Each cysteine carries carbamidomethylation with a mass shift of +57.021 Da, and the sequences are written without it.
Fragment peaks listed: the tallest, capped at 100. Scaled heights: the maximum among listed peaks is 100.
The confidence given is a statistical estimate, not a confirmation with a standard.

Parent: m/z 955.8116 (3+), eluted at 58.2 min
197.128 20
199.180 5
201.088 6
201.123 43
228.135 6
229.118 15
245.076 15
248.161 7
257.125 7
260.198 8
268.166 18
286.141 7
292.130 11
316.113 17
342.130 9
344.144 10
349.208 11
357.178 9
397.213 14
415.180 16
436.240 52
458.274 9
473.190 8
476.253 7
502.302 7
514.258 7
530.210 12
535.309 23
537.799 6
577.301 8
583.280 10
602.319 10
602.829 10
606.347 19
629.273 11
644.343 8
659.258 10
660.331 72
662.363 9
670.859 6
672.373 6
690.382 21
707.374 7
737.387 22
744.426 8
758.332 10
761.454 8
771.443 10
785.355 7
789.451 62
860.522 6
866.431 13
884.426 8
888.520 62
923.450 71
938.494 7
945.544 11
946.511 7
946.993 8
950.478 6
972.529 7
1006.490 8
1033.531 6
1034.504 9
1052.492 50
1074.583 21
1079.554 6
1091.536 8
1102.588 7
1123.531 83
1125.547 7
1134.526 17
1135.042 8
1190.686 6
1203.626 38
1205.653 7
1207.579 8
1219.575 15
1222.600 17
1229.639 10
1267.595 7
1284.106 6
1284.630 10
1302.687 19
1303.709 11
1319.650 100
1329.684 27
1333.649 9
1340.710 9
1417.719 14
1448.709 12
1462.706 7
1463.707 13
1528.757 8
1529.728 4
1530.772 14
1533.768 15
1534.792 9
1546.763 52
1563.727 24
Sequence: KFEATLVVGEEVDEPVAEGEMAVSTTK (99%)
Modified residues: none | Elemental formula: C124H201N29O46S | Calculated monoisotopic mass: 2864.4001 Da | Precursor mass error: +4.5 ppm | Explained intensity: 70% | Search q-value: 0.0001 | From protein: Uncharacterized protein (PSYICH_LOCUS3426, A0A9P0G9R7) | Position in protein: 58-84 | Neutral mass: 2864.413 Da
Peak labels: y2 = 248.161, y3 = 349.208, y4 = 436.240, y5 = 535.309, y6 = 606.347, y7 = 737.387, y8 = 866.431, y9 = 923.450, y10 = 1052.492, y11 = 1123.531, y12 = 1222.600, y13 = 1319.650, y13(2+) = 660.331, y14 = 1448.709, y15 = 1563.727, b4 = 476.253, b5 = 577.301, b6 = 690.382, b7 = 789.451, b8 = 888.520, b9 = 945.544, b10 = 1074.583, b10(2+) = 537.799, b11 = 1203.626, b11(2+) = 602.319, b12 = 1302.687, b13 = 1417.719, b14 = 1546.763, b6-H2O = 672.373, b7-H2O = 771.443, b14-H2O = 1528.757, b14-NH3 = 1529.728, a7 = 761.454, a8 = 860.522, PV internal = 197.128, EA internal = 201.088, EV-CO internal = 201.123, EV internal = 229.118, DE internal = 245.076, PVA internal = 268.166, VGE internal = 286.141, GEE internal = 316.113, DEP internal = 342.130, EVD internal = 344.144, VAEG internal = 357.178, VGEE internal = 415.180, EEVD internal = 473.190

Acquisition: This one is from Psylliodes chrysocephalus. Sample details: material: whole body, adult females (pool of 4). Protease for the digest: trypsin. Spectra were recorded on Q Exactive using HCD fragmentation.